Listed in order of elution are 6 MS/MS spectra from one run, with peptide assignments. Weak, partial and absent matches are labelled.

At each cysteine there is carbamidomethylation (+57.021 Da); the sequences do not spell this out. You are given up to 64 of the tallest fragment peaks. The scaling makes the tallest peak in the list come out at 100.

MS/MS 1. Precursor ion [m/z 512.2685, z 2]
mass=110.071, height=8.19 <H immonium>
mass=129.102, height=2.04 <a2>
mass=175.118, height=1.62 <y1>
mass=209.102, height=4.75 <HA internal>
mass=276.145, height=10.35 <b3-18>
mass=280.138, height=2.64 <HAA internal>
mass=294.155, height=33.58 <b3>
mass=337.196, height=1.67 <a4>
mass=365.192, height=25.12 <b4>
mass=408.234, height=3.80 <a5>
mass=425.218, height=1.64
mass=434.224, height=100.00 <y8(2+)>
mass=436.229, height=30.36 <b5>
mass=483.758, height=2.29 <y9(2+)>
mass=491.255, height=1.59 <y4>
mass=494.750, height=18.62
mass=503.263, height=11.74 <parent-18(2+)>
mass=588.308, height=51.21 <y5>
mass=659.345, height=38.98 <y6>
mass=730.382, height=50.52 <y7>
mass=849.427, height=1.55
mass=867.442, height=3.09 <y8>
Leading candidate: GVHAAPSTQR
Confidence: 99%
Precursor error: -3.2 ppm; Neutral mass: 1022.522 Da; Stretches of unproven order: S7-Q9

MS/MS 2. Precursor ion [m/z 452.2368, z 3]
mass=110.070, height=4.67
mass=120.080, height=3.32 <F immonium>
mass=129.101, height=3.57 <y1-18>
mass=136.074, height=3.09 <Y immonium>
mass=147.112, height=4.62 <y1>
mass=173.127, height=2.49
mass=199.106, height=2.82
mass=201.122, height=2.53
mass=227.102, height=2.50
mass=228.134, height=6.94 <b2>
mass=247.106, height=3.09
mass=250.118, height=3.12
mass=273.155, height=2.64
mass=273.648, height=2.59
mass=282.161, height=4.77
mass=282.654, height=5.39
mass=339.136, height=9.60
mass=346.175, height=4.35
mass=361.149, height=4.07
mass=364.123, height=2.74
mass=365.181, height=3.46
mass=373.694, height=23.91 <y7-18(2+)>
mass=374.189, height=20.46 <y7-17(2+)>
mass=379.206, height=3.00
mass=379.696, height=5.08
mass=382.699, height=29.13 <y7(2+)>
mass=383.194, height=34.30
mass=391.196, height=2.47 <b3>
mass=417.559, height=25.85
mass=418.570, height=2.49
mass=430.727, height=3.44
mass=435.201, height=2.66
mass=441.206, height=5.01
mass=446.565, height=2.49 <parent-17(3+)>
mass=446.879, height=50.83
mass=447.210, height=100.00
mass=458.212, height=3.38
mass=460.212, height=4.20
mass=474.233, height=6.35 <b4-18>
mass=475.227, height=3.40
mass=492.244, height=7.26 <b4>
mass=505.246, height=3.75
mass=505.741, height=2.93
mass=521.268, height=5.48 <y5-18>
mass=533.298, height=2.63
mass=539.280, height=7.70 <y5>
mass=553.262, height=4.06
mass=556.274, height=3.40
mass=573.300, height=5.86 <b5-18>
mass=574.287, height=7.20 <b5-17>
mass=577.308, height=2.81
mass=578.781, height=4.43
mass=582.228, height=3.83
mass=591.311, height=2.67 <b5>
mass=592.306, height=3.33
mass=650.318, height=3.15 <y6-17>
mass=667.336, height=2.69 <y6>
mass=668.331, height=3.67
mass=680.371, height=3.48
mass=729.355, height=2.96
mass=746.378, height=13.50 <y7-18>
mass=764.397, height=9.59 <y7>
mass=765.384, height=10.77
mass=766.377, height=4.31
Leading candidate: INYTVPQSGTFK
Confidence: 99%
Precursor error: -3.2 ppm; Neutral mass: 1353.689 Da; Stretches of unproven order: I1-N2, S8-F11

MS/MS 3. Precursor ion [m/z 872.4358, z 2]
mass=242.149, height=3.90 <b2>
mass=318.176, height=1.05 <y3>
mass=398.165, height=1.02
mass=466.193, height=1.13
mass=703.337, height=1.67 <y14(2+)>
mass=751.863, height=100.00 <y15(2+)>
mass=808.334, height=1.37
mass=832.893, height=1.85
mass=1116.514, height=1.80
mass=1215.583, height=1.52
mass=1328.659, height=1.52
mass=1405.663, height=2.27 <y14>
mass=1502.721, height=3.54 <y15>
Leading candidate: LQPPGPSSSSFQNVGNK
Confidence: 60%
Not ruled out: anything else (40%)
Neutral mass: 1742.857 Da

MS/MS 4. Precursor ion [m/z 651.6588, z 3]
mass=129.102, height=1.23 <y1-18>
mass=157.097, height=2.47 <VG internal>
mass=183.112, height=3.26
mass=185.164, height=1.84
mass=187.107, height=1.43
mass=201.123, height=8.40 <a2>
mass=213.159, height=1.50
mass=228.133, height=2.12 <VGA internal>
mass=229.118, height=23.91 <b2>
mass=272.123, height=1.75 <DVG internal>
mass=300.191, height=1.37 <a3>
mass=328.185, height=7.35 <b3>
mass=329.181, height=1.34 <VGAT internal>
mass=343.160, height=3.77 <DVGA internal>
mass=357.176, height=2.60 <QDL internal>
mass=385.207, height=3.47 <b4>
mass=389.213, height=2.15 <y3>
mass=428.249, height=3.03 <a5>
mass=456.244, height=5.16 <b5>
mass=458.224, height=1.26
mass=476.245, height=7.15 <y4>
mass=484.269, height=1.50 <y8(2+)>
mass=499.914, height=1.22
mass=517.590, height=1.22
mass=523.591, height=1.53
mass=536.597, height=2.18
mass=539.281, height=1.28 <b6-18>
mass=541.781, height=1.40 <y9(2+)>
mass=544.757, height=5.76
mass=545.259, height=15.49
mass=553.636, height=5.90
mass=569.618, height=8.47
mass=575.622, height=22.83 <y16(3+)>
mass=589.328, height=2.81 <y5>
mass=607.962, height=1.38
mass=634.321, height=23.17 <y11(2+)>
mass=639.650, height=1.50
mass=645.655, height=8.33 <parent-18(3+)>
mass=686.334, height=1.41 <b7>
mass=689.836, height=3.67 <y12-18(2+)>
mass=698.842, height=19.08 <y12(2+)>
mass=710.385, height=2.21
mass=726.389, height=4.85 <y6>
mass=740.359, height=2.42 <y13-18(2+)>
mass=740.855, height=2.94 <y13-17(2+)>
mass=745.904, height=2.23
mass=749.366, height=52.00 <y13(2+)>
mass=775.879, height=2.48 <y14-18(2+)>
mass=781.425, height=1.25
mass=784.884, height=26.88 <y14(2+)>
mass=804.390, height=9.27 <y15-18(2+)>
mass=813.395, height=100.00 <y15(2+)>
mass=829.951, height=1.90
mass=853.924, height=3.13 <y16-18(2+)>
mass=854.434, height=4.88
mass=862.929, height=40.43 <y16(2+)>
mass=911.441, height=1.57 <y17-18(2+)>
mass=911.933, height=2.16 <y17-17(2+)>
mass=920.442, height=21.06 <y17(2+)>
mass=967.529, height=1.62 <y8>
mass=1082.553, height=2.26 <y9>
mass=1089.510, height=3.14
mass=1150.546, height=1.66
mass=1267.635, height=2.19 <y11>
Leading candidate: LDVGATEGQDLQHISNQK
Confidence: 99%
Precursor error: -2.7 ppm; Neutral mass: 1951.955 Da; Stretches of unproven order: G8-Q9, L11-Q12, N16-K18

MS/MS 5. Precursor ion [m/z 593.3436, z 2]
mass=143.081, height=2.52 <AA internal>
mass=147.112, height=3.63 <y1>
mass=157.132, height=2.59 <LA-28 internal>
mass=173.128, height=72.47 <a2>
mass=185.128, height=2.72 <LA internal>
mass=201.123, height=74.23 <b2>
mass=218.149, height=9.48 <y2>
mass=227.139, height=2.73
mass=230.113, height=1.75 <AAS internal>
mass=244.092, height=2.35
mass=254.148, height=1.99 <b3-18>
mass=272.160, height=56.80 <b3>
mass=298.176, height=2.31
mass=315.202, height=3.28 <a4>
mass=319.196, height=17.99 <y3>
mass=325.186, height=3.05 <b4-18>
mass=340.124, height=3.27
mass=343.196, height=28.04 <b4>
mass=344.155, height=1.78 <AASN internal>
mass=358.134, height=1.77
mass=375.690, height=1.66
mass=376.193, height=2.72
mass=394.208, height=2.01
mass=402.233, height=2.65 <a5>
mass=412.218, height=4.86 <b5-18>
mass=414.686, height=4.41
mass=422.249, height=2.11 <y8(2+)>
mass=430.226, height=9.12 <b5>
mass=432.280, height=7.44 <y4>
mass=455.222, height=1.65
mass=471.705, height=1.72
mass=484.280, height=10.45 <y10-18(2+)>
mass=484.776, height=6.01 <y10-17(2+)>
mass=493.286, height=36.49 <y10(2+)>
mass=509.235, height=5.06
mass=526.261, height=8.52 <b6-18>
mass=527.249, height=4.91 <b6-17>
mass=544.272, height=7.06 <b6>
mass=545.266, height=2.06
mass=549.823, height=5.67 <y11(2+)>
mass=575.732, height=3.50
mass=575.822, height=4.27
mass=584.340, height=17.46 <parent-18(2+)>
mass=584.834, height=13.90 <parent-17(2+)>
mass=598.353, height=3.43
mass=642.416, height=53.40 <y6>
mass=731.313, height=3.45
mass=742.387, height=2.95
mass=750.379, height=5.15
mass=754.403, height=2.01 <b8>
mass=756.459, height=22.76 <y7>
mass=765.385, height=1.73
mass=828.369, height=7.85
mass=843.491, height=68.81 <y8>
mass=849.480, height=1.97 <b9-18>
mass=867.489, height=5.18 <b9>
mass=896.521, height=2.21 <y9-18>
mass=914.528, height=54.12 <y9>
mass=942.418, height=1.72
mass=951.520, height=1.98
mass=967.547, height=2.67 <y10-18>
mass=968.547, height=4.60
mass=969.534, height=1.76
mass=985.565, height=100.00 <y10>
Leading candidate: SLAASNPILTAK
Confidence: 99%
Precursor error: -3.2 ppm; Neutral mass: 1184.673 Da; Stretches of unproven order: P7-I8

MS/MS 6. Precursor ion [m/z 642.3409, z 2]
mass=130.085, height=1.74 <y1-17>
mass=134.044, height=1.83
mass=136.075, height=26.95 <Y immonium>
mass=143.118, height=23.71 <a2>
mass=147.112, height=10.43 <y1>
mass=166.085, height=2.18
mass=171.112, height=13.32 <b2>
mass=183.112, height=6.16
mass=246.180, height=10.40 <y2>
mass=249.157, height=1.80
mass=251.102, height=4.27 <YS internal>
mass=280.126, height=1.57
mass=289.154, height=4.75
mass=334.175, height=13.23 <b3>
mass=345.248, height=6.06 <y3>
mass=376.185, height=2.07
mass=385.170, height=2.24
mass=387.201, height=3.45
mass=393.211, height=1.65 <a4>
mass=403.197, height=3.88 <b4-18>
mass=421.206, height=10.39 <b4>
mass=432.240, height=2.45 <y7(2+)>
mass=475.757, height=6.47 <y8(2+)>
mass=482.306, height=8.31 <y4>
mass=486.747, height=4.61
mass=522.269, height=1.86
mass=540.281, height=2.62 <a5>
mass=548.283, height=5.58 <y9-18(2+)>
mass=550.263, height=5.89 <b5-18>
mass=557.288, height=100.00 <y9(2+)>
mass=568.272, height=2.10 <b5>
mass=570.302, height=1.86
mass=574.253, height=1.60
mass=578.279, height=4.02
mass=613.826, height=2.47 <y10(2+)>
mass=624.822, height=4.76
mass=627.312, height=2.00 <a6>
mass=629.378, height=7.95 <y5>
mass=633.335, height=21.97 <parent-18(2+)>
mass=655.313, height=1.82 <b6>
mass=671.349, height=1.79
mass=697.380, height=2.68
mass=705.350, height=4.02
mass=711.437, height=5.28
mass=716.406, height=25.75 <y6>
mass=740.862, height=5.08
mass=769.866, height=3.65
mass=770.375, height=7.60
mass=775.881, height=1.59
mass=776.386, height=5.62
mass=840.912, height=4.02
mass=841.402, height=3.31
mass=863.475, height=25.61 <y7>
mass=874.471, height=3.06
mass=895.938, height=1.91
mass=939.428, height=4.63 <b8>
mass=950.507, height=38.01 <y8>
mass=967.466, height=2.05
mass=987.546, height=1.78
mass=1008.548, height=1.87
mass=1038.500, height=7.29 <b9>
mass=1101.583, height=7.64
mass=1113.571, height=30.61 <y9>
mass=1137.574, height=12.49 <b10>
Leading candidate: GIYSFSFHVVK
Confidence: 99%
Precursor error: -2.9 ppm; Neutral mass: 1282.667 Da; Stretches of unproven order: none

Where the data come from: Recorded for this sample: run type: standard. The fragmentation method was HCD. Origin: chemical peptide synthesis.